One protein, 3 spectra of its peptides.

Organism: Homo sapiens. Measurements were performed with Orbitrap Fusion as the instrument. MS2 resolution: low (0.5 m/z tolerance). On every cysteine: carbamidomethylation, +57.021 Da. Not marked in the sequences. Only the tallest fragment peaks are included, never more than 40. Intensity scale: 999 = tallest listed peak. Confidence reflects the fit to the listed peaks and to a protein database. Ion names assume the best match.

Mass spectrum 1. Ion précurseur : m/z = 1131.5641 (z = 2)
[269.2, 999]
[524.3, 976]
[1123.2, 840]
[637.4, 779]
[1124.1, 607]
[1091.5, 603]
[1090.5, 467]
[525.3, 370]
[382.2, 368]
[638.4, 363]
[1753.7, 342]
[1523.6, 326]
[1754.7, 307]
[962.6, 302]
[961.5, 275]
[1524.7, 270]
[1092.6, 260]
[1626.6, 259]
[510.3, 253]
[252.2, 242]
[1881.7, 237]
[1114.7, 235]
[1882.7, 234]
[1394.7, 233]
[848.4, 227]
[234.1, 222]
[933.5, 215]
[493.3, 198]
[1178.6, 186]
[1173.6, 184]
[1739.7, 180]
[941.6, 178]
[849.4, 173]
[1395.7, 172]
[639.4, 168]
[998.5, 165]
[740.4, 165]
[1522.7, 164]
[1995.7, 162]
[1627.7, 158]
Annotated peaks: {"y2": 269.2, "y3": 382.2, "y4": 510.3, "y5": 639.4, "y6": 740.4, "y8": 998.5, "b4": 524.3, "b5": 637.4, "b7": 848.4, "b8": 961.5, "b9": 1090.5, "b13": 1522.7, "y4-NH3": 493.3, "a8": 933.5, "a2 or y2-NH3": 252.2, "b4 M+1": 525.3, "b5 M+1": 638.4}
Putative IDs:
  IR(+10.01)EDLPNLESSEETEQINK(+8.01) | 99%

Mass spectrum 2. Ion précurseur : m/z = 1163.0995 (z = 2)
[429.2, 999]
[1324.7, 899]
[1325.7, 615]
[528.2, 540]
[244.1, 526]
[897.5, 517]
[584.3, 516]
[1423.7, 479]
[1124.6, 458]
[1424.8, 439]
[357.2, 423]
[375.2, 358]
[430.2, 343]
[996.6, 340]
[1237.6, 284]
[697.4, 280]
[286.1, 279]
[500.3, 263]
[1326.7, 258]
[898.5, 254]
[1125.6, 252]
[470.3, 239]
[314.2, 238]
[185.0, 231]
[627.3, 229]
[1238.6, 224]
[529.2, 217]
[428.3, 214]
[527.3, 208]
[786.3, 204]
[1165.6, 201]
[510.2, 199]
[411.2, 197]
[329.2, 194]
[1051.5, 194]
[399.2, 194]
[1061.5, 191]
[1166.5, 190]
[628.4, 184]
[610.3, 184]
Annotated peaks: {"y2": 286.1, "y3": 357.2, "y4": 470.3, "y5": 584.3, "y6": 697.4, "y8": 897.5, "y9": 996.6, "y10": 1124.6, "y11": 1237.6, "y12": 1324.7, "y13": 1423.7, "b2": 244.1, "b3": 375.2, "y11-H2O++": 610.3, "b7-NH3": 786.3, "y8 M+1": 898.5, "y10 M+1": 1125.6, "y11 M+1": 1238.6, "y12 M+1": 1325.7, "y13 M+1": 1424.8}
Putative IDs:
  QDMPSEDVVSLQVSLINLAMK(+8.01) | 99%

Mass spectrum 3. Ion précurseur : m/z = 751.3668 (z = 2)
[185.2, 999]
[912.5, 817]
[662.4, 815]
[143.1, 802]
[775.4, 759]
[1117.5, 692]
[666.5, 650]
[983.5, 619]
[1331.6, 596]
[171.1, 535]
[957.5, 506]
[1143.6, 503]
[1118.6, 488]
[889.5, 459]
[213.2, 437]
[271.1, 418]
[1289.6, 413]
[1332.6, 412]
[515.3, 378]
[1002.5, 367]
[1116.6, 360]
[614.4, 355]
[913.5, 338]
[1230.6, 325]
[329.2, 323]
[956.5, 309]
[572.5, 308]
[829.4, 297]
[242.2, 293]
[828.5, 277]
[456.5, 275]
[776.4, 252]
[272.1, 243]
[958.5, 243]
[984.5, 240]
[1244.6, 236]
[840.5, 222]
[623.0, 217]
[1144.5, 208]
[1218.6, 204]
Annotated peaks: {"y1": 185.2, "y2": 242.2, "y3": 329.2, "y4": 515.3, "y5": 662.4, "y6": 775.4, "y7": 912.5, "y8": 983.5, "y9": 1143.6, "y9++": 572.5, "y10": 1244.6, "y10++": 623.0, "y11": 1331.6, "y11++": 666.5, "b2": 171.1, "b8": 840.5, "a2": 143.1, "y6 M+1": 776.4, "y7 M+1": 913.5, "y8 M+1": 984.5, "y9 M+1": 1144.5, "y11 M+1": 1332.6}
Putative IDs:
  AVSTCAHLFWSGR(+10.01) | 99%

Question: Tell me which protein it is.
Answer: Vacuolar protein sorting-associated protein 35 (VPS35, Q96QK1).

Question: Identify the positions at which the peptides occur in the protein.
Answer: QDMPSEDVVSLQVSLINLAMK (340-360), AVSTCAHLFWSGR (669-681), IREDLPNLESSEETEQINK (750-768).

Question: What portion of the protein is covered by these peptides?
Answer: Out of 796 residues, 53; that is 7%.